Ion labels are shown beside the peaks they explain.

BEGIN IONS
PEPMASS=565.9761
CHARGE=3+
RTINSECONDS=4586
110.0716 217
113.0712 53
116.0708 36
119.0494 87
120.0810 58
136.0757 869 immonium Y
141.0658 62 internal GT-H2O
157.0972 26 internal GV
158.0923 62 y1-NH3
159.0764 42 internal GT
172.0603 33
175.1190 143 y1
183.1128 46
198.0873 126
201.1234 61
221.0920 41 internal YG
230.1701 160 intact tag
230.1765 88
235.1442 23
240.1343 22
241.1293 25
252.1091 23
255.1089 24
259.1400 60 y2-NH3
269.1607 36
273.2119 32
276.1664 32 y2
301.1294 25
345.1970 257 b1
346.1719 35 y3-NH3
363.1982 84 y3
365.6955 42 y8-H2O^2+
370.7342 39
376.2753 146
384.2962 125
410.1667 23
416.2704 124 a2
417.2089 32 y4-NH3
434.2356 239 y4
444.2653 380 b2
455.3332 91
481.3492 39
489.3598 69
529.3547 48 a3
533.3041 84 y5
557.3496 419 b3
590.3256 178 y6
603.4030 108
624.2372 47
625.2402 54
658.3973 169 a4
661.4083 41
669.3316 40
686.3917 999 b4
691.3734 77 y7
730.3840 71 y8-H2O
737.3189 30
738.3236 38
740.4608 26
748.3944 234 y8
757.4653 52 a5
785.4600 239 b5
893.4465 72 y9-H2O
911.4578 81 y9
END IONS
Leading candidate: [+229.1629]-DVLEVYGTGVASTR (very strong)
Modifications: a TMT 6/10/11-plex tag on the N-terminus | Molecular formula: C71[13C]4H123N18[15N]O25 | Precursor mass error: +1.3 ppm | Bonds covered: 13 of 13 | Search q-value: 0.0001 | From protein: Serine palmitoyltransferase 3 (SPTLC3, Q9NUV7) | Position in protein: 186-199 | Observed mass: 1694.906 Da | Order not fixed by the main ion series: none

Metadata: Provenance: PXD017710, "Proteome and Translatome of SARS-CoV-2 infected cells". Biological source: Homo sapiens. Experimental condition: run type: fraction series; material: cells; fraction: 3. Proteolysis: trypsin. The spectra come from Q Exactive HF, and fragmentation was by HCD.